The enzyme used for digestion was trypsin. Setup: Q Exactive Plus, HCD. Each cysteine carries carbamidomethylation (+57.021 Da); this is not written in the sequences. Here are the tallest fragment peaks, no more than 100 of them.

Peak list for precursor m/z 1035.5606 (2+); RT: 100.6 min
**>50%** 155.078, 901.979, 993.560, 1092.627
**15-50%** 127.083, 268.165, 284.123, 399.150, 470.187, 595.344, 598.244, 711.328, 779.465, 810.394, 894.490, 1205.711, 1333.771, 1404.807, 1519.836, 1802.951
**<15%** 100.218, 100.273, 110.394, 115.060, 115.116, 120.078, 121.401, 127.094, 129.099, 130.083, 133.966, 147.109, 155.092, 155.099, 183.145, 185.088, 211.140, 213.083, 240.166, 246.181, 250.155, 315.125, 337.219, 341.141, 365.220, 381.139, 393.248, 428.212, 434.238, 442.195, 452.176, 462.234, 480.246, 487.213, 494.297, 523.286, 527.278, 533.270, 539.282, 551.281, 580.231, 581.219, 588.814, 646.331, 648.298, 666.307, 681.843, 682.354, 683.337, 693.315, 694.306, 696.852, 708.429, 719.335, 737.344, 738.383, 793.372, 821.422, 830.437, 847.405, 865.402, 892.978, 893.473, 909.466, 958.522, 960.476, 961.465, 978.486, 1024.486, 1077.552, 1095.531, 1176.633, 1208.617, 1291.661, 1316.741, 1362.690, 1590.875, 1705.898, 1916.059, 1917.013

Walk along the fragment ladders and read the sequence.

Precursor record: m/z 1035.5606 | charge 2+ | neutral mass 2069.107 Da.

y fragments, read from the C-terminus, starting with one water and one proton (19.018):
y2 246.181: +227.163 = maybe K + V; order not shown
y3 393.248: +147.067 = F
y4 494.297: +101.049 = T
y5 595.344: +101.047 = T
y6 708.429: +113.085 = L/I
y7 779.465: +71.036 = A
y8 894.490: +115.025 = D
y9 993.560: +99.070 = V
y10 1092.627: +99.067 = V
y11 1205.711: +113.084 = L/I
y12 1333.771: +128.060 = Q
y13 1404.807: +71.036 = A
y14 1519.836: +115.029 = D
y15 1590.875: +71.039 = A
y16 1705.898: +115.023 = D
y17 1802.951: +97.053 = P
The gap from the last y ion to the whole peptide (MH+) is 267.16, which corresponds to residues left unassigned

b-ion series, N-terminus onward, starting at 1.007 (a proton):
b(n) 268.165: +267.158 = residues left unassigned
b(n) 365.220: +97.055 = P
b(n) 480.246: +115.026 = D
b(n) 551.281: +71.035 = A
b(n) 666.307: +115.026 = D
b(n) 737.344: +71.037 = A
b(n) 865.402: +128.058 = Q
b(n) 978.486: +113.084 = L/I
b(n) 1077.552: +99.066 = V
b(n) 1176.633: +99.081 = V
b(n) 1291.661: +115.028 = D
b(n) 1362.690: +71.029 = A

Together the steps give (267.158 Da)PDADAQLVVDALTTF(227.163 Da), with each open stretch written as its mass. Each L may be isoleucine.

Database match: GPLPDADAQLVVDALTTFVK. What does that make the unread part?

267.158: GPL, 267.158 by calculation
227.163: VK, 227.163 by calculation
Whole peptide: calculated 2069.104 Da, measured 2069.107.

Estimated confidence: high
Fragment assignments: 246.181: y2 | 393.248: y3 | 494.297: y4 | 595.344: y5 | 708.429: y6 | 779.465: y7 | 894.490: y8 | 993.560: y9 | 1092.627: y10 | 1205.711: y11 | 1333.771: y12 | 1404.807: y13 | 1519.836: y14 | 1590.875: y15 | 1705.898: y16 | 1802.951: y17 | 901.979: y17^2+ | 958.522: y18^2+ | 268.165: b3 | 365.220: b4 | 480.246: b5 | 551.281: b6 | 666.307: b7 | 737.344: b8 | 865.402: b9 | 978.486: b10 | 1077.552: b11 | 1176.633: b12 | 1291.661: b13 | 1362.690: b14 | 1316.741: y12-NH3 | 892.978: y17-H2O^2+ | 893.473: y17-NH3^2+ | 250.155: b3-H2O | 462.234: b5-H2O | 533.270: b6-H2O | 648.298: b7-H2O | 719.335: b8-H2O | 960.476: b10-H2O | 961.465: b10-NH3 | 523.286: a6 | 284.123: int PDA | 399.150: int PDAD | 428.212: int DAQL | 470.187: int PDADA | 598.244: int PDADAQ